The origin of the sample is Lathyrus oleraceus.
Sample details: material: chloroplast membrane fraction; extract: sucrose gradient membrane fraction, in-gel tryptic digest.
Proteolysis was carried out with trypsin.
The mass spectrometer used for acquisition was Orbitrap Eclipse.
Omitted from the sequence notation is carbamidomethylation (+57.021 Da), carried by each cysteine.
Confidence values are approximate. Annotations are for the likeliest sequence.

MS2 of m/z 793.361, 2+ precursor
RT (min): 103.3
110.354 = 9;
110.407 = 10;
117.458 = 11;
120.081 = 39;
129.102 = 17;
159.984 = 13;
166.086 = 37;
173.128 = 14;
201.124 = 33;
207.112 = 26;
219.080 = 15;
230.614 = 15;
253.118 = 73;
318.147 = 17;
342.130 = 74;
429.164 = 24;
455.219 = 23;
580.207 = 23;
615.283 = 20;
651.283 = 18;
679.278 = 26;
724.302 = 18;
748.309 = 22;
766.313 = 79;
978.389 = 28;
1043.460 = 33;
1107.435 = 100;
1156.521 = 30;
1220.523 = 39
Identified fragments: 166.086 = y1+ +F, 253.118 = y2+ +S, 219.080 = b2+ +M[+15.9949]A, 318.147 = b3+ +V, 580.207 = b5+ +DM[+15.9949], 679.278 = b6+ +V, 766.313 = b7+ +S, 978.389 = b9+ +PD, 1107.435 = b10+ +E, 1220.523 = b11+ +I, 615.283 = b6-CH4SO+, 748.309 = b7-H2O+, 1156.521 = b11-CH4SO+, 651.283 = a6+, 173.128 = int LS-CO, 201.124 = int LS, 342.130 = int PDE, 429.164 = int SPDE, 120.081 = immonium F
Possible peptides:
#1 M[+15.9949]AVDM[+15.9949]VSPDEILSF (confident)
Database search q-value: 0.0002
Taxon: Pisum sativum
Measured neutral mass: 1584.707 Da